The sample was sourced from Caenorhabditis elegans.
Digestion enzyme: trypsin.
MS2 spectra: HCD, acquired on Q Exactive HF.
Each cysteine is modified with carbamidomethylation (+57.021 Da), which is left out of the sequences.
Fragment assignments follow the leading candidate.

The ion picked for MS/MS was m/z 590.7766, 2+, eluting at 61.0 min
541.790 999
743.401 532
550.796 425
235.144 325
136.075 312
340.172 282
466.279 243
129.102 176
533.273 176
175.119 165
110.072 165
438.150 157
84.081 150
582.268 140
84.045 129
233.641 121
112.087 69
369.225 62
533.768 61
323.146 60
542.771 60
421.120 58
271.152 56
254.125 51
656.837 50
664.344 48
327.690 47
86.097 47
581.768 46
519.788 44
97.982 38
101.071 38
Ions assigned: 175.12: y(1) +R; 743.40: y(7); 271.15: b(2) +NR; 438.15: b(3) +S[+79.9663]; 254.13: b(2)-NH3; 340.17: b(3)-H3PO4; 421.12: b(3)-NH3; 541.79: prec-H3PO4^2+; 581.77: prec-H2O^2+; 582.27: prec-NH3^2+; 86.10: imm L/I; 112.09: imm R-NH3
Best match: NRS[+79.9663]PPSLSSR [very likely, 90%]
Modified residues: phosphorylation on S3 | Bond coverage: 3 of 9 | Protein match: Uncharacterized protein (CELE_Y39A3CL.7, Q965X1) | Location: 402-411 | Observed mass: 1179.539 Da